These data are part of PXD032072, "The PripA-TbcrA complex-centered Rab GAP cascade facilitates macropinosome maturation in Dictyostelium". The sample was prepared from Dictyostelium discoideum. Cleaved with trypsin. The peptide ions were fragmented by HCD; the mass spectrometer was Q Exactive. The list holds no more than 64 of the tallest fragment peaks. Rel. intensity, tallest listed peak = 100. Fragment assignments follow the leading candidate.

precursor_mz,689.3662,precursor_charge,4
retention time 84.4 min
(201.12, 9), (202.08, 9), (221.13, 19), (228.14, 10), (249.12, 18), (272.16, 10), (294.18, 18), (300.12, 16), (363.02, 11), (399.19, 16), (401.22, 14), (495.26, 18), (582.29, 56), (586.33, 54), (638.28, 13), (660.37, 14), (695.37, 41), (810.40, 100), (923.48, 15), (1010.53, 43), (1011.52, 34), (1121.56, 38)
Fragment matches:
294.18,y2 +FK
495.26,y4 +SN
582.29,y5 +S
695.37,y6 +L
810.40,y7 +D
923.48,y8 +I
272.16,b3 +GIT
1121.56,y10-NH3
401.22,b4-H2O
201.12,int(SI)
202.08,int(NS)
221.13,int(TF-CO)
228.14,int(VQ)
249.12,int(TF)
Best candidate: GITFIVQALEENSTLQSIDLSSNFK, probability 0.90
Theoretical neutral mass: 2753.4123 Da | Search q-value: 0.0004 | Protein match: Leucine-rich repeat-containing protein (DDB_G0293920, Q54B43) | Taxon: Dictyostelium discoideum | Order not fixed by the main ion series: G1-T3, F4-S17, S22-N23, F24-K25